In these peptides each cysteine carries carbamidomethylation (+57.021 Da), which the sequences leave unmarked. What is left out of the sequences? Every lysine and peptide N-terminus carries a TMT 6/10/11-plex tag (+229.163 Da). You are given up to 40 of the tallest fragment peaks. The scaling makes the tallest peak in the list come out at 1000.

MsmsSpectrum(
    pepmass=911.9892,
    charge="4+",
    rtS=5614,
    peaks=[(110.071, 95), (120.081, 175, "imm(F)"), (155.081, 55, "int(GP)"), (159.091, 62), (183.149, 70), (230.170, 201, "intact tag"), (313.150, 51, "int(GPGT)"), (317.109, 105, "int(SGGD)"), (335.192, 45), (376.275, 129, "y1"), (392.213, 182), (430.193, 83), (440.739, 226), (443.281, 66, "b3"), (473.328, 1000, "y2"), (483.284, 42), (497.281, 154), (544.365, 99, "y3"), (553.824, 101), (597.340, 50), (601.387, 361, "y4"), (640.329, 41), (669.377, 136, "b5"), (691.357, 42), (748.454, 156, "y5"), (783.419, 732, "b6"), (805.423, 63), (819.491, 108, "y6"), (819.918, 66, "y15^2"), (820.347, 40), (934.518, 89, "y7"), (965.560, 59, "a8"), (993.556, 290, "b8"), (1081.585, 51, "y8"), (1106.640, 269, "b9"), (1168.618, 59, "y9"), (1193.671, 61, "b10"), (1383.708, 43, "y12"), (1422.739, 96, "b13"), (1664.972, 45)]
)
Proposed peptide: VGGPENPLLSGGDLSTIIGPGTGSASFDAFGAPK (very strong, 99%)
Mods: only the fixed ones
Molecular formula: C157[13C]8H260N38[15N]2O52
Calculated mass: 3643.9139 Da
Share of listed intensity explained: 77%
Cleavages seen: 18 of 33
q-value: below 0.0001
Organism: Drosophila melanogaster

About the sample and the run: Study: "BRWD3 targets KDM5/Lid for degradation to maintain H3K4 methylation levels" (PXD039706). The sample was prepared from Drosophila melanogaster. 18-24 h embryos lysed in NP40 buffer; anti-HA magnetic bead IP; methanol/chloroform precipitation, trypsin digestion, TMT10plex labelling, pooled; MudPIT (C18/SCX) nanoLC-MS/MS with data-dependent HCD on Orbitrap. Experimental condition: material: embryos; time: 18-24 h after egg laying; extract: anti-HA immunoprecipitation; mixed conditions: BRWD3-HA IP and Oregon-R control IP, 3 replicates each. Digestion: trypsin. Acquisition details: instrument Orbitrap Fusion, fragmentation HCD.